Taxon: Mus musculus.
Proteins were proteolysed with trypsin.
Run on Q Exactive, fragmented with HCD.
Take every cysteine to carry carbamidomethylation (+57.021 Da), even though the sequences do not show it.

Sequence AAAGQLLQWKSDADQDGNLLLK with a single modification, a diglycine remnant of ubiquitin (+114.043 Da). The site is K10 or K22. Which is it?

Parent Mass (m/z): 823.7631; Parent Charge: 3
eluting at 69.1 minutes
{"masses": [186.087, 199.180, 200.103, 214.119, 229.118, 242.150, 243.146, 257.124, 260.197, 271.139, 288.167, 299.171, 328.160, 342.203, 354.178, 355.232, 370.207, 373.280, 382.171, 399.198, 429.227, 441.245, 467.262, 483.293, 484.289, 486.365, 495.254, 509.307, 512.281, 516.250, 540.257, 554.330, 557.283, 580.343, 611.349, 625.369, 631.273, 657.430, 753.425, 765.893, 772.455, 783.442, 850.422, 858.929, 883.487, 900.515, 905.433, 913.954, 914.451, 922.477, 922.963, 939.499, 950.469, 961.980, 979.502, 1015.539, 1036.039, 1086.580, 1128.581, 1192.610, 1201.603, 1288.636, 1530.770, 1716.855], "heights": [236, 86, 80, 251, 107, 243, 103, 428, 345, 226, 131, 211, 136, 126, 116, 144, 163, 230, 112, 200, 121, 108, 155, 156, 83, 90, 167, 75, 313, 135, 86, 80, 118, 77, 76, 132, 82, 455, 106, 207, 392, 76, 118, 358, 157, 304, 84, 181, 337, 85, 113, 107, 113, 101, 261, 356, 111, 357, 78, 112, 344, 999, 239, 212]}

Placement on K10 fits y6 at 657.430, y7 at 772.455 and y12 at 1288.636; placement on K22 does not. Assigned site K10: AAAGQLLQWK(+114.04)SDADQDGNLLLK.

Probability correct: 0.99
Peak labels: 186.087: GQ internal, 200.103: AAG internal, 214.119: b3, 242.150: QL internal, 243.146: a4, 257.124: AGQ internal, 260.197: y2, 271.139: b4, 299.171: GQL internal, 328.160: AAGQ internal, 355.232: QLL internal, 370.207: AGQL internal, 373.280: y3, 382.171: b5-NH3, 399.198: b5, 429.227: WK(+114.04) internal, 483.293: QLLQ internal, 484.289: a6, 486.365: y4, 495.254: b6-NH3, 512.281: b6, 557.283: QWK(+114.04) internal, 625.369: b7, 657.430: y6, 753.425: b8, 765.893: y13^2+, 772.455: y7, 850.422: y14-NH3^2+, 858.929: y14^2+, 883.487: y8-NH3, 900.515: y8, 913.954: y15-H2O^2+, 914.451: y15-NH3^2+, 922.477: b9-NH3, 922.963: y15^2+, 939.499: b9, 979.502: y16^2+, 1015.539: y9, 1036.039: y17^2+, 1086.580: y10, 1128.581: y19^2+, 1201.603: y11, 1288.636: y12, 1530.770: y13, 1716.855: y14